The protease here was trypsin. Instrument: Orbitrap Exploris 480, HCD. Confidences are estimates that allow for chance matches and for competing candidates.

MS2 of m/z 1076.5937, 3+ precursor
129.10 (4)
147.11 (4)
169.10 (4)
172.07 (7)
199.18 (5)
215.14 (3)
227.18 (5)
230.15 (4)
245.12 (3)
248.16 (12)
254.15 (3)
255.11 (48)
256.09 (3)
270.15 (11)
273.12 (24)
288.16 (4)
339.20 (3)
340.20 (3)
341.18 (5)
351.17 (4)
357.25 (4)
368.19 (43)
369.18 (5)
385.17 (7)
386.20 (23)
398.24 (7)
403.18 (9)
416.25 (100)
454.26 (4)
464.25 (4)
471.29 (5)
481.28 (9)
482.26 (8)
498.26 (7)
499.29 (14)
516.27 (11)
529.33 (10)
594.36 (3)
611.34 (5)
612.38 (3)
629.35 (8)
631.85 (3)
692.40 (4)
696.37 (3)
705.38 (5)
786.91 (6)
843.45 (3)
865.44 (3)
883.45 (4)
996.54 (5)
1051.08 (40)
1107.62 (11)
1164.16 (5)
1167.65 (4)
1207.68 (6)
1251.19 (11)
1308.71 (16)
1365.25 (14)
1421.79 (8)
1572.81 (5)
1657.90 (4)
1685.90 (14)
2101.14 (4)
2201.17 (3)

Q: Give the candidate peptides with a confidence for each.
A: NGTIIIDSSLIPIQVQRPDVQTFYIPATK (firm, 99%)

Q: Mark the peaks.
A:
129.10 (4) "y1-H2O"
147.11 (4) "y1"
169.10 (4) "internal PA"
172.07 (7) "b2"
199.18 (5) "internal II-CO"
215.14 (3) "internal TI"
227.18 (5) "internal II"
230.15 (4) "y2-H2O"
245.12 (3) "a3"
248.16 (12) "y2"
254.15 (3) "?"
255.11 (48) "b3-H2O"
256.09 (3) "b3-NH3"
270.15 (11) "internal PAT"
273.12 (24) "b3"
288.16 (4) "internal SSL"
339.20 (3) "internal PIQ"
340.20 (3) "?"
341.18 (5) "?"
351.17 (4) "?"
357.25 (4) "?"
368.19 (43) "b4-H2O"
369.18 (5) "b4-NH3"
385.17 (7) "?"
386.20 (23) "b4"
398.24 (7) "y4-H2O"
403.18 (9) "internal IDSS"
416.25 (100) "y4"
454.26 (4) "?"
464.25 (4) "?"
471.29 (5) "a5"
481.28 (9) "b5-H2O"
482.26 (8) "b5-NH3"
498.26 (7) "?"
499.29 (14) "b5"
516.27 (11) "?"
529.33 (10) "y5"
594.36 (3) "b6-H2O"
611.34 (5) "?"
612.38 (3) "b6"
629.35 (8) "?"
631.85 (3) "?"
692.40 (4) "y6"
696.37 (3) "?"
705.38 (5) "?"
786.91 (6) "?"
843.45 (3) "?"
865.44 (3) "?"
883.45 (4) "b9-H2O"
996.54 (5) "b10-H2O"
1051.08 (40) "y18++"
1107.62 (11) "y19++"
1164.16 (5) "y20++"
1167.65 (4) "y10"
1207.68 (6) "y21++"
1251.19 (11) "y22++"
1308.71 (16) "y23++"
1365.25 (14) "y24++"
1421.79 (8) "y25++"
1572.81 (5) "?"
1657.90 (4) "?"
1685.90 (14) "?"
2101.14 (4) "y18"
2201.17 (3) "?"

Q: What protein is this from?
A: 2-oxoacid:ferredoxin oxidoreductase subunit gamma (GQ588_09195, A0A857DKZ2), residues 90 to 118.

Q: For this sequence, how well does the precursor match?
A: Referenced to the computed m/z of 1076.5940, the error is -0.3 ppm.